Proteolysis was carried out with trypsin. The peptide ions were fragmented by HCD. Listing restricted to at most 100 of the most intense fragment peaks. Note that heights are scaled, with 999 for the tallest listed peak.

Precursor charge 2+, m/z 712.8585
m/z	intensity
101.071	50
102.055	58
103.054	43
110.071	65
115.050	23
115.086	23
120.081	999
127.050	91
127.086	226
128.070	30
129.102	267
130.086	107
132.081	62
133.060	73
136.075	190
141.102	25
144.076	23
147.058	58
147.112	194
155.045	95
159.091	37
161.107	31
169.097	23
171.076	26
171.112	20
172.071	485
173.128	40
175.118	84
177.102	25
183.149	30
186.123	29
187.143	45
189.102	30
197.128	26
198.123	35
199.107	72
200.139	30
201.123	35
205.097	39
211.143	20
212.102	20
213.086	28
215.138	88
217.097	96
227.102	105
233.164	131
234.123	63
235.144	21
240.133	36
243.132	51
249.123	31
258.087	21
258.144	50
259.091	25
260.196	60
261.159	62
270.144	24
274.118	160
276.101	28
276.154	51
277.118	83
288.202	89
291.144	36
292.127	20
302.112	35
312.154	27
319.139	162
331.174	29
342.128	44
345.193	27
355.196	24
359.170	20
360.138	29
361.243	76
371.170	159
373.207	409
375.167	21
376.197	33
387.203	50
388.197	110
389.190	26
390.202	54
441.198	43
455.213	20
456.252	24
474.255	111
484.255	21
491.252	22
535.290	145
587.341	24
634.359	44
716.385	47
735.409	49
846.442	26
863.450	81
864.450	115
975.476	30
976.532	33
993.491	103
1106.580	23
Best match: GNFLEETVC[Propionamide]TLK, 0.90
Mods: propionamide on C9 | Calculated monoisotopic mass: 1423.7017 Da | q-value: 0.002 | Measured neutral mass: 1423.702 Da | Stretches of unproven order: G1-N2
Assigned peaks:
Imm-E 102.055
Imm-F 120.081
y1-18 129.102
y1-17 130.086
a2 144.076
y1 147.112
b2-17 155.045
b2 172.071
y2 260.196
a3 291.144
b3-17 302.112
b3 319.139
EET-18 internal 342.128
EET internal 360.138
y3 361.243
TVC[Propionamide] internal 375.167
FLE internal 390.202
y4 535.290
y5 634.359
y6 735.409
y7-18 846.442
y7 864.450
y8-18 975.476
y8 993.491
y9 1106.580